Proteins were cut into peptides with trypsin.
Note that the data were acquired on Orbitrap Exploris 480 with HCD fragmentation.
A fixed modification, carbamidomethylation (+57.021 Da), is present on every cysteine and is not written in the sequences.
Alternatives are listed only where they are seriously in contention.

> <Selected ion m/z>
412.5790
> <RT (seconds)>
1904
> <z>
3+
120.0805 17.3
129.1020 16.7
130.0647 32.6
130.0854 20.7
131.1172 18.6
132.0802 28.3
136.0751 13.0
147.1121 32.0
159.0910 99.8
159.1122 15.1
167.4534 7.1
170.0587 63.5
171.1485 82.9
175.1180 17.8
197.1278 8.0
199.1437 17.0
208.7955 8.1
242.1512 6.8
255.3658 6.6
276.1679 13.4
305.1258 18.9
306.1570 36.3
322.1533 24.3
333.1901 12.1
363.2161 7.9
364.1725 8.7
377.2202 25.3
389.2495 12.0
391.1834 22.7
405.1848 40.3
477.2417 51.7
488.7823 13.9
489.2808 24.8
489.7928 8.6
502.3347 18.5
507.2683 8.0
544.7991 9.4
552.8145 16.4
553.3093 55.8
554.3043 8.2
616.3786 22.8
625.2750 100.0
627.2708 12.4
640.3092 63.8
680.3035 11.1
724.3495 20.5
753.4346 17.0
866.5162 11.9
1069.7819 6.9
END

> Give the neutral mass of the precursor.
That works out to 1234.715 Da: (m/z − 1.00728) × 3.

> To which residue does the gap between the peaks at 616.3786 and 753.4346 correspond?
Gap 137.0560: histidine (H), residue mass 137.0589.

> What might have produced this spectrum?
LQQLHNLLTR
Est. probability: 0.99

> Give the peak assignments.
y1 at 175.12; b2 at 242.15; y2 at 276.17; y6++ at 377.22; y3 at 389.25; y8-H2O++ at 488.78; y8-NH3++ at 489.28; y4 at 502.33; internal QQLH at 507.27; y9-H2O++ at 552.81; y9-NH3++ at 553.31; y5 at 616.38; y6 at 753.43; y7 at 866.52

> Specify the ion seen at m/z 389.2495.
m/z 389.2495 corresponds to y3, i.e. the last 3 residues (LTR), charge 1+.